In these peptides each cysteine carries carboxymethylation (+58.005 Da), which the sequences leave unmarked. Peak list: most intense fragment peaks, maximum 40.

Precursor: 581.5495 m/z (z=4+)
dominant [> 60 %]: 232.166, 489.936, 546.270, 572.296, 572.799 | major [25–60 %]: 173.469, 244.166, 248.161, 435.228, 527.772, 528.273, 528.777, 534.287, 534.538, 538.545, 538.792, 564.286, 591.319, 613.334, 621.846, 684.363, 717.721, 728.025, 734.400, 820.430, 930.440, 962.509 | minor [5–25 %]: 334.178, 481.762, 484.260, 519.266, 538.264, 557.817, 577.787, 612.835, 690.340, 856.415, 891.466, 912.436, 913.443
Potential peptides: {"GDPTKVEEPQQESTASAKPVPK": "60%"}
Measured neutral mass: 2322.169 Da
Identified fragments: 244.166 y2; 557.817 y11^2; 621.846 y12^2; 734.400 y14^2; 489.936 y14^3; 717.721 y20^3; 538.545 y20^4; 856.415 b8; 612.835 y12-H2O^2; 613.334 y12-NH3^2; 538.792 y20^4 isotope

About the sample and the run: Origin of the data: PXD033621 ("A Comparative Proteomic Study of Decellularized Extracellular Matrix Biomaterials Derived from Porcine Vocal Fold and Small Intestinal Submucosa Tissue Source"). Taxon: Sus scrofa. Sample details: material: vocal fold; treatment: native (not decellularized). Digest: trypsin. Recorded on Orbitrap Fusion.